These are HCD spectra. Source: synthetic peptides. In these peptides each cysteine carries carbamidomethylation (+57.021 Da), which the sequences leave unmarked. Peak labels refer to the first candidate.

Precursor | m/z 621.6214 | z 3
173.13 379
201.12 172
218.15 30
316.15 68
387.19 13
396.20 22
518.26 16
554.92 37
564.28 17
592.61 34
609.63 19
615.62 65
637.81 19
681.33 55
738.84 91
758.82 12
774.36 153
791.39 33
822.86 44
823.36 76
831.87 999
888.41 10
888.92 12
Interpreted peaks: 218.15 = y2 | 564.28 = y9^2 | 637.81 = y10^2 | 681.33 = y11^2 | 738.84 = y12^2 | 774.36 = y13^2 | 831.87 = y14^2 | 554.92 = y14^3 | 888.41 = y15^2 | 592.61 = y15^3 | 201.12 = b2 | 316.15 = b3 | 387.19 = b4 | 823.36 = b14^2 | 822.86 = y14-18^2 | 173.13 = a2 | 615.62 = prec-18^3
Top candidate: SLDADSFHYHTLEEAK
Conf.: secure
Modified residues: none
Precursor error: -3.2 ppm
Bond coverage: 8 of 15